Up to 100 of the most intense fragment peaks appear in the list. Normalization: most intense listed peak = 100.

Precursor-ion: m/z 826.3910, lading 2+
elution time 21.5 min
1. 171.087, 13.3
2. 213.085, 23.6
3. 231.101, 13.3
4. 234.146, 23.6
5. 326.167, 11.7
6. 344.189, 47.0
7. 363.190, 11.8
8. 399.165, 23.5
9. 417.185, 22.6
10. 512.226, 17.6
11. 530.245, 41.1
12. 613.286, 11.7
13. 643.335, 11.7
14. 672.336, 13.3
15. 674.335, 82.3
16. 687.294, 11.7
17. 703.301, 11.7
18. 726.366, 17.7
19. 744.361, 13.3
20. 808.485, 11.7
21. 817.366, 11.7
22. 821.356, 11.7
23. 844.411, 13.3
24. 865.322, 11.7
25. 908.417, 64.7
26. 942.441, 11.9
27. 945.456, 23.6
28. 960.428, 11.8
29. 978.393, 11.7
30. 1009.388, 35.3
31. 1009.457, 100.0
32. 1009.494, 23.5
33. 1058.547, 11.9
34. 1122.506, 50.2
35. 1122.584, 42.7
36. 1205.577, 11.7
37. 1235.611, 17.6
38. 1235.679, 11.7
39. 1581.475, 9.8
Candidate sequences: {"ADTELLTSM(+15.99)PDVESK": 0.99}
Precursor error: +1.0 ppm | Share of listed intensity explained: 51% | Bonds covered: 8 of 14 | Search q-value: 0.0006 | Organism: Opisthorchis viverrini | Observed mass: 1650.767 Da
Peak assignments:
ion	m/z
TE internal	231.101
y2	234.146
y3	363.190
b5-H2O	512.226
b5	530.245
b6	643.335
y6	674.335
b7-H2O	726.366
y7	821.356
y8-CH4SO	844.411
y8	908.417
y9-CH4SO	945.456
b9-H2O	960.428
y9	1009.457
y10-CH4SO	1058.547
y11	1235.611

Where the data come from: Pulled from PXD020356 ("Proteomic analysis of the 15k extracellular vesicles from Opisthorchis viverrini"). Derived from Opisthorchis viverrini. Conditions of this sample: material: extracellular vesicles pelleting at 15,000 g (microvesicles); extract: EV cargo (luminal) proteins. Proteolytic enzyme: trypsin. The experiment used TripleTOF 6600 as its mass spectrometer.